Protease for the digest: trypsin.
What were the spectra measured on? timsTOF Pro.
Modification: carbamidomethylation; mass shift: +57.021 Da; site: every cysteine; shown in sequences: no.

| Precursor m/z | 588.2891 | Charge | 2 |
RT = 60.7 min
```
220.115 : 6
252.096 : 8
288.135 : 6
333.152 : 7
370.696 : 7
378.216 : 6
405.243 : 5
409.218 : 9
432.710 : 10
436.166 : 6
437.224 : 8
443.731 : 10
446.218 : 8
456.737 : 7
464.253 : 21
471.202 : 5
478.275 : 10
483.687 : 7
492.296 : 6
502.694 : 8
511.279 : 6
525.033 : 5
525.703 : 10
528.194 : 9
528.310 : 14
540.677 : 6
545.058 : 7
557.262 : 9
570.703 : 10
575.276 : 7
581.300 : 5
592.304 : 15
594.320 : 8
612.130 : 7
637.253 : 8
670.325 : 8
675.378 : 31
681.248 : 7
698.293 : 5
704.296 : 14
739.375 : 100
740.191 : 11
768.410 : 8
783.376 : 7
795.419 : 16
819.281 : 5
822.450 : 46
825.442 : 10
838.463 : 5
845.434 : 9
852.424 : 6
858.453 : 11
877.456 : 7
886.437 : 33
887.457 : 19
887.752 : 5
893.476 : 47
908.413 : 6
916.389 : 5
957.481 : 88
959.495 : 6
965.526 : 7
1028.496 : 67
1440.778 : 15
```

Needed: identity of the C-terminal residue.
K, that is, lysine.

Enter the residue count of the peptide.
A total of 10 residues.

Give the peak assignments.
464.253 is y(4); 592.304 is y(5); 739.375 is y(6); 886.437 is y(7); 443.731 is y(7)++; 957.481 is y(8); 437.224 is b(4); 916.389 is b(8); 528.310 is y(5)-CH4SO; 575.276 is y(5)-NH3; 675.378 is y(6)-CH4SO; 822.450 is y(7)-CH4SO; 893.476 is y(8)-CH4SO; 409.218 is a(4); 333.152 is internal FQG

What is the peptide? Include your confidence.
FAAFFQGM[+15.9949]LK, 0.90